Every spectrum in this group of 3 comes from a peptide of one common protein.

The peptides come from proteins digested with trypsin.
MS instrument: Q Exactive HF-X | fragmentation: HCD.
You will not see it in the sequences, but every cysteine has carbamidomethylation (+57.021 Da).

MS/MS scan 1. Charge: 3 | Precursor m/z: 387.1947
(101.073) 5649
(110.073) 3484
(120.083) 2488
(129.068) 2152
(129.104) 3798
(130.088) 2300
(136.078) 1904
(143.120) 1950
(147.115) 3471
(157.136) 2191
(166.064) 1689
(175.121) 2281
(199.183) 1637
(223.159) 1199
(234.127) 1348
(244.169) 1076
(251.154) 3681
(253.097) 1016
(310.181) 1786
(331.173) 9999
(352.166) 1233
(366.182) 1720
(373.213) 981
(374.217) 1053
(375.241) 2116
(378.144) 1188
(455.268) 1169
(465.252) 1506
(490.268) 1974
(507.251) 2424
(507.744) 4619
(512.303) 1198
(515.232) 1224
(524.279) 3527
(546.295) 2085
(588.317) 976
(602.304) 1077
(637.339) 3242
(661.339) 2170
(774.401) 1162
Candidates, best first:
  GAQEHFDSIR	near certain
Fragment annotation: 175.121 is y1, 375.241 is y3, 490.268 is y4, 637.339 is y5, 774.401 is y6, 129.068 is b2, 507.251 is y8-H2O²⁺, 507.744 is y8-NH3²⁺, 101.073 is a2, 110.073 is immonium H, 120.083 is immonium F

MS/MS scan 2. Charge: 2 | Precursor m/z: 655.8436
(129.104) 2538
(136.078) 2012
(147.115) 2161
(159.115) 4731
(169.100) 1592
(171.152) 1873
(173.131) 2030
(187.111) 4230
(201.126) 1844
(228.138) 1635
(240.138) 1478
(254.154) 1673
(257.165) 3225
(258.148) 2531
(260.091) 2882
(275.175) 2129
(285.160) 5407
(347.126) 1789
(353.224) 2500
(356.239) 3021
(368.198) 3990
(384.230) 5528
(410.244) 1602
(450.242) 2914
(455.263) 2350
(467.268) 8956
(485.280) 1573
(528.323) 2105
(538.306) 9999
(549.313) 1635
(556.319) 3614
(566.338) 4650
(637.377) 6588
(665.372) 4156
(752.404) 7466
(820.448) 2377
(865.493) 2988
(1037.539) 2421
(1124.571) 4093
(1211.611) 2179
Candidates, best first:
  VSSGDLSGSFVQK	near certain
Fragment annotation: 147.115 is y1, 275.175 is y2, 665.372 is y6, 752.404 is y7, 865.493 is y8, 1037.539 is y10, 1124.571 is y11, 1211.611 is y12, 187.111 is b2, 129.104 is y1-H2O, 257.165 is y2-H2O, 258.148 is y2-NH3, 368.198 is y7-NH3²⁺, 169.100 is b2-H2O, 159.115 is a2, 260.091 is internal-SGD, 347.126 is internal-SSGD

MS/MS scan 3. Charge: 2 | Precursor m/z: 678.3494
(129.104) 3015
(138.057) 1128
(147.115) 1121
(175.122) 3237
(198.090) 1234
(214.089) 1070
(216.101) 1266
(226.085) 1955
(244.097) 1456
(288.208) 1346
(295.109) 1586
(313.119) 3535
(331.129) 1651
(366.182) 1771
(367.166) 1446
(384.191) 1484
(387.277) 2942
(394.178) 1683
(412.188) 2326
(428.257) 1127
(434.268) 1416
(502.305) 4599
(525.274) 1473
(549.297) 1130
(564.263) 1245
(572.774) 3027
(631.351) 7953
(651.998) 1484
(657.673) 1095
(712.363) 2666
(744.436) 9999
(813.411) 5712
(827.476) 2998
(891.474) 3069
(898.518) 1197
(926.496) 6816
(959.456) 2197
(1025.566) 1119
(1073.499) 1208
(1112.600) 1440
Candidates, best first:
  ENSVLTYDSSLK	near certain
Fragment annotation: 147.115 is y1, 434.268 is y4, 549.297 is y5, 712.363 is y6, 813.411 is y7, 926.496 is y8, 1025.566 is y9, 1112.600 is y10, 244.097 is b2, 331.129 is b3, 129.104 is y1-H2O, 226.085 is b2-H2O, 313.119 is b3-H2O, 412.188 is b4-H2O, 525.274 is b5-H2O, 216.101 is a2
Apparently also in the isolation window: KADLNTSNDNAM[+15.9949]LEDVIR (3+, m/z 679.01): 175.122 is y1, 288.208 is y2, 387.277 is y3, 428.257 is b4, 502.305 is y4, 631.351 is y5, 744.436 is y6, 891.474 is y7, 959.456 is b9, 1073.499 is b10

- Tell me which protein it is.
  DUF2479 domain-containing protein (CNY62_01455, A0A1D2L706, Brochothrix thermosphacta).

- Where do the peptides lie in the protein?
  ENSVLTYDSSLK (316-327), GAQEHFDSIR (486-495), VSSGDLSGSFVQK (651-663).

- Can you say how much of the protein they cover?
  They cover 35 of 797 residues (4%).